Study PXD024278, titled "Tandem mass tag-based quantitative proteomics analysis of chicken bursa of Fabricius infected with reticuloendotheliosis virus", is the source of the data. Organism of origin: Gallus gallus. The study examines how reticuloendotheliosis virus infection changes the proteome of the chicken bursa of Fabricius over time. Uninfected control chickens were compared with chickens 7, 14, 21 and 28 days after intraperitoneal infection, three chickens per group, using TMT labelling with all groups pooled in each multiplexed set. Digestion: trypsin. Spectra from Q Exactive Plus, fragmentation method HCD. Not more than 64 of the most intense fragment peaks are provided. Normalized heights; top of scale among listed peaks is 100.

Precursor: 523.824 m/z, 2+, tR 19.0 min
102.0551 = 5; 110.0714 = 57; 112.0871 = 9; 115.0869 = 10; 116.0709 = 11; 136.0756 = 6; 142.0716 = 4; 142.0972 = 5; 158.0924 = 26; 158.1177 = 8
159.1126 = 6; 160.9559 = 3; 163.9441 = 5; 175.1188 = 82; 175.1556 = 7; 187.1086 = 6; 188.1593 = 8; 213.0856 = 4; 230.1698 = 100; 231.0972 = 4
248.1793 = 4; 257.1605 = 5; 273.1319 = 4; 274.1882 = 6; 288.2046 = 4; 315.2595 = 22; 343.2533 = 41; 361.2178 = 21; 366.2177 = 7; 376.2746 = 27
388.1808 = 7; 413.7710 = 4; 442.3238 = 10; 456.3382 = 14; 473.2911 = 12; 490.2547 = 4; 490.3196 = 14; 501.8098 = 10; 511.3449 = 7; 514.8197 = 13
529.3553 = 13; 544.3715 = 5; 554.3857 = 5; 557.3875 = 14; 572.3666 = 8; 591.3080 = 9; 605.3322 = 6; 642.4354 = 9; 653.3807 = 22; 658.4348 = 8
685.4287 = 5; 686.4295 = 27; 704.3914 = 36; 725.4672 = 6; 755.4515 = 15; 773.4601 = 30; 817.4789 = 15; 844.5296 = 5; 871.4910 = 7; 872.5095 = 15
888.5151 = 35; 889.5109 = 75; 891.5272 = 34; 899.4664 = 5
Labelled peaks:
m/z 102.0551: E immonium
m/z 112.0871: R-NH3 immonium
m/z 158.0924: y1-NH3
m/z 175.1188: y1
m/z 230.1698: intact tag
m/z 257.1605: y2-NH3
m/z 274.1882: y2
m/z 315.2595: a1
m/z 343.2533: b1
m/z 361.2178: y3
m/z 456.3382: b2
m/z 490.2547: y4
m/z 514.8197: precursor-H2O(2+)
m/z 557.3875: b3
m/z 591.3080: y5
m/z 658.4348: a4
m/z 686.4295: b4
m/z 704.3914: y6
m/z 755.4515: b5-H2O
m/z 773.4601: b5
Plausible peptides:
- (+229.16)-LLTESVR, probability 99%
Monoisotopic mass: 1045.6334 Da; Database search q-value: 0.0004